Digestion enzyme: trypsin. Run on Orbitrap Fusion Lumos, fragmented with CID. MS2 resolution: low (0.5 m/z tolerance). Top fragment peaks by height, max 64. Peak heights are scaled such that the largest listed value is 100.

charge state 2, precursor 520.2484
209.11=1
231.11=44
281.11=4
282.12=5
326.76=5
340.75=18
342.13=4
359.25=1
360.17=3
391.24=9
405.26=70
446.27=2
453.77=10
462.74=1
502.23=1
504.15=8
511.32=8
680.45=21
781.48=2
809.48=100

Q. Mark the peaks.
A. {"231.11": "y(2)", "360.17": "y(3)", "359.25": "b(1)", "446.27": "b(2)", "680.45": "b(4)", "340.75": "b(4)(2+)", "809.48": "b(5)", "405.26": "b(5)(2+)", "453.77": "b(6)(2+)", "342.13": "y(3)-18", "511.32": "precursor-18(2+)"}

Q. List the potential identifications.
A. [+229.1629]-ESPHEPD
How sure: near certain

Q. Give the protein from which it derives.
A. Serine/threonine-protein phosphatase 1 regulatory subunit 10 (PPP1R10, Q96QC0), residues 502 to 508.

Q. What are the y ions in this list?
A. y2 and y3.